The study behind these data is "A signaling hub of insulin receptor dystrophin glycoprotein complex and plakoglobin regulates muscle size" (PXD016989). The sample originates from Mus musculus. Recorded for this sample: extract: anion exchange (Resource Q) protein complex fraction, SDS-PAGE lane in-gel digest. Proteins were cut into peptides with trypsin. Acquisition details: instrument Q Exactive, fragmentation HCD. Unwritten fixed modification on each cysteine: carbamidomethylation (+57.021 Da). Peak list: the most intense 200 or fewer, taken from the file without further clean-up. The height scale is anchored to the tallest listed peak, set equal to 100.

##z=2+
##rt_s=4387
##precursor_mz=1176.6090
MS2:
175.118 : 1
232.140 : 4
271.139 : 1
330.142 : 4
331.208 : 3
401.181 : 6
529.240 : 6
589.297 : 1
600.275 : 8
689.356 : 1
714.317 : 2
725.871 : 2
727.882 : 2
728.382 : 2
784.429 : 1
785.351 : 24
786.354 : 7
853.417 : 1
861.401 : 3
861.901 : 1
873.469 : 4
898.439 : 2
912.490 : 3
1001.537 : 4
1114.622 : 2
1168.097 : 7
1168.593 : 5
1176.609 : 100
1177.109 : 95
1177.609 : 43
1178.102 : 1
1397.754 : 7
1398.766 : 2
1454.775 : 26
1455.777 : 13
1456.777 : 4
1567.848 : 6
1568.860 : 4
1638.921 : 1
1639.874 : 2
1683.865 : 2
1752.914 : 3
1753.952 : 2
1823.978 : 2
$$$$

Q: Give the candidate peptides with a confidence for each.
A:
1. [Gln->pyro-Glu]-QFAAQANAIGPWIQGKVEEVGR (prob. 99%)

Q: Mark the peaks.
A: 175.12 (y_1), 232.14 (y_2), 271.14 (int. AAQ), 330.14 (b_3), 331.21 (y_3), 401.18 (b_4), 529.24 (b_5), 589.30 (y_5), 600.28 (b_6), 714.32 (b_7), 727.88 (y_13 2+), 728.38 (y_13 2+ isotope), 784.43 (y_14 2+), 785.35 (b_8), 786.35 (b_8 isotope), 873.47 (y_8), 898.44 (b_9), 912.49 (y_17 2+), 1001.54 (y_9), 1114.62 (y_10), 1168.10 (parent-NH3 2+), 1168.59 (parent-NH3 2+ isotope), 1176.61 (parent 2+), 1177.11 (parent 2+ isotope), 1177.61 (parent 2+ 2nd isotope), 1178.10 (parent 2+ 3rd isotope), 1397.75 (y_12), 1398.77 (y_12 isotope), 1454.78 (y_13), 1455.78 (y_13 isotope), 1456.78 (y_13 2nd isotope), 1567.85 (y_14), 1568.86 (y_14 isotope), 1638.92 (y_15), 1752.91 (y_16), 1823.98 (y_17)

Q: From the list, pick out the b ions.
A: b3, b4, b5, b6, b7, b8 and b9.

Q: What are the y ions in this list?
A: y1, y2, y3, y5, y8, y9, y10, y12, y13, y14, y15, y16 and y17.

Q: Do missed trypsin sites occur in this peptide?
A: After K16; 1 in total.

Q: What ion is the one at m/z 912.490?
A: That's y_17 2+ at m/z 912.490, in other words the last 17 residues (ANAIGPWIQGKVEEVGR), charge 2+.